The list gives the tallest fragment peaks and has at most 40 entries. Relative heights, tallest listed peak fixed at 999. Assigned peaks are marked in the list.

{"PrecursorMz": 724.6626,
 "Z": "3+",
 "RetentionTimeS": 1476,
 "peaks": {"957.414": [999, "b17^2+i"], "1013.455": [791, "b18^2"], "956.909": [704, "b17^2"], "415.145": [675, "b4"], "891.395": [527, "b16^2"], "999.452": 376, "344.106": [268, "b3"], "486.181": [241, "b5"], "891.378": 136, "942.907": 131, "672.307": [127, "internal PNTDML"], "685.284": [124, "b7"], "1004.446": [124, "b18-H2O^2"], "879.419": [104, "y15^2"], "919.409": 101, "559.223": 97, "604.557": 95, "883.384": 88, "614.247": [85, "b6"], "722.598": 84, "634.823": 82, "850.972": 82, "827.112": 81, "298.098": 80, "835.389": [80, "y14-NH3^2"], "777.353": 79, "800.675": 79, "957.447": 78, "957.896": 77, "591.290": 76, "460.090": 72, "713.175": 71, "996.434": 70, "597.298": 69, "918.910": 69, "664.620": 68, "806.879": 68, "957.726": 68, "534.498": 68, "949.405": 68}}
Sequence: (+42.01)-GEDAAQAEKFQHPNTDMLQ - 90%
Modified residues: acetylation on the N-terminus
Calculated mass: 2170.9589 Da
Error: +3.2 ppm
Bonds covered: 8 of 18
Source protein: Caveolae-associated protein 2 (Cavin2, Q63918)
Precursor neutral mass: 2170.966 Da
Order not fixed by the main ion series: G1-D3, E8-D16

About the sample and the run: Source organism: Mus musculus. The peptides went into the measurement without being digested by a protease. Measured on timsTOF HT.